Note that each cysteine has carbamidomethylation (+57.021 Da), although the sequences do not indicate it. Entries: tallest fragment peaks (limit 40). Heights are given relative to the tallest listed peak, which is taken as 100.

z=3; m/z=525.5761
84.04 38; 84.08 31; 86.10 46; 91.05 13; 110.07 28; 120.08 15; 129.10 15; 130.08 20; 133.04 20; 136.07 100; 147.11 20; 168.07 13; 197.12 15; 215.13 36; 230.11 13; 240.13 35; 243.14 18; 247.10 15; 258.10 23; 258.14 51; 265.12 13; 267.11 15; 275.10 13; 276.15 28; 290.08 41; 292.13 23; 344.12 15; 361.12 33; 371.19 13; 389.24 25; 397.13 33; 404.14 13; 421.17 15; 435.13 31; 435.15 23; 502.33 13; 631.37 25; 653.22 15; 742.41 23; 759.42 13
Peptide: EYCEAYQEIIEK
Confidence: very strong, 99%
Mods: only the fixed ones; Formula: C69H103N15O25S; Monoisotopic mass: 1573.6970 Da; Order not shown by the fragments: E1-A5
Fragment matches: immonium E-H2O 84.04, immonium K-NH3 84.08, immonium L/I 86.10, y1-H2O 129.10, y1-NH3 130.08, immonium C(cam) 133.04, immonium Y 136.07, y1 147.11, int QE-CO 230.11, int QE 258.10, y2-H2O 258.14, a2 265.12, b2-H2O 275.10, y2 276.15, int CE 290.08, int YQ 292.13, int CEA 361.12, int QEI 371.19, y3 389.24, int YQE 421.17, b3-H2O 435.13, y4 502.33, y5 631.37, b5 653.22, y6-NH3 742.41, y6 759.42

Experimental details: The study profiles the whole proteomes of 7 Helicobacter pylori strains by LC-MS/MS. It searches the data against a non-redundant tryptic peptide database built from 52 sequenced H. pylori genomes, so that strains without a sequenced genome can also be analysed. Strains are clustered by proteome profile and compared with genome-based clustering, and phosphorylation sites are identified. Experimental condition: organism: Helicobacter pylori. The proteins underwent trypsin digestion.